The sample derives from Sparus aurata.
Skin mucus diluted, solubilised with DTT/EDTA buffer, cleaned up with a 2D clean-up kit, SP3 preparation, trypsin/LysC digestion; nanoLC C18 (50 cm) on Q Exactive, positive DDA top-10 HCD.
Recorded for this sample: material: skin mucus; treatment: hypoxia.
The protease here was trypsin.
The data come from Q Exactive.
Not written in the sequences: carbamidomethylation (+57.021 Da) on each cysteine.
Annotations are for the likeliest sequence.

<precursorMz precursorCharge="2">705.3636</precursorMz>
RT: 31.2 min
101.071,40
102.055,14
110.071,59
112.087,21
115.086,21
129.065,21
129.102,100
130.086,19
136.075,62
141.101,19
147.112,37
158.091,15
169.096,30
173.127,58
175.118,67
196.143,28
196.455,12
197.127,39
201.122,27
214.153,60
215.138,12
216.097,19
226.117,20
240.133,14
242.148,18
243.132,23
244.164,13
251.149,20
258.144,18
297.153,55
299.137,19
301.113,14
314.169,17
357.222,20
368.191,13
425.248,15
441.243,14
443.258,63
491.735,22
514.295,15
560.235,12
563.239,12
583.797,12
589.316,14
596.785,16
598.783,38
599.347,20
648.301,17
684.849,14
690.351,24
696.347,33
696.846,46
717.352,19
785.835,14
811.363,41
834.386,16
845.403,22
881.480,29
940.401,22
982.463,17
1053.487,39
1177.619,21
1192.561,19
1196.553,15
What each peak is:
| m/z | ion |
|---|---|
| 175.12 | y1 +R |
| 648.30 | y6 |
| 811.36 | y7 +Y |
| 940.40 | y8 +E |
| 1053.49 | y9 +L |
| 201.12 | b2 +SI |
| 357.22 | b3 +R |
| 599.35 | b5 +LE |
| 158.09 | y1-NH3 |
| 1192.56 | y10-NH3 |
| 596.79 | y10-NH3(2+) |
| 173.13 | a2 |
| 696.35 | precursor-H2O(2+) |
| 696.85 | precursor-NH3(2+) |
| 101.07 | imm Q |
| 102.06 | imm E |
| 112.09 | imm R-NH3 |
| 136.08 | imm Y |
First choice: SIRLEYSQNSGR, confident, 99%
Precursor error: +4.8 ppm | Explained intensity: 34% | Precursor neutral mass: 1408.713 Da | Residues the ladder does not order: S1-I2, S7-G11
Probable second peptide in the scan: QITGQDYKPGAAPAQAAPAQK [z=3] - y1 147.11, b2 242.15, y4 443.26, y5 514.30, y9 881.48, y13 1177.62